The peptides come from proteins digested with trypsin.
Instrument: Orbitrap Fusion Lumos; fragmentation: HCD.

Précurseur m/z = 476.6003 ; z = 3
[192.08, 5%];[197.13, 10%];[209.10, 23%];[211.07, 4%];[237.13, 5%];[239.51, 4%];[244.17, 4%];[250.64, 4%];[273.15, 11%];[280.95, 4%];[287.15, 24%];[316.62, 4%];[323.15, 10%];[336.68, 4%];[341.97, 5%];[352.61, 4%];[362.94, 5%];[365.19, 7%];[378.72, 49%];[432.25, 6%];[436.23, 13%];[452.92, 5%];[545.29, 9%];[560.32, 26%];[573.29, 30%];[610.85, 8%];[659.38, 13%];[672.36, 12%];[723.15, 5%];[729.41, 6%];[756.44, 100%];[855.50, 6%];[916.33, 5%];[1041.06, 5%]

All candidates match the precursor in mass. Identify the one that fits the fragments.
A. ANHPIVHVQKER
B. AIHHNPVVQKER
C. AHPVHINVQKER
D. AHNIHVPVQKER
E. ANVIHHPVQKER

D, namely AHNIHVPVQKER. The counts of b and y ions that match are 4 for A, 6 for B, 4 for C, 13 for D and 7 for E.

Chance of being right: 99%
What each peak is:
* 197.13 = internal VP
* 209.10 = b2
* 237.13 = internal HV
* 287.15 = b5^2+
* 323.15 = b3
* 336.68 = b6^2+
* 365.19 = internal HNI
* 378.72 = y6^2+
* 432.25 = y3
* 436.23 = b4
* 452.92 = y11^3+
* 545.29 = a5
* 560.32 = y4
* 573.29 = b5
* 659.38 = y5
* 672.36 = b6
* 756.44 = y6
* 855.50 = y7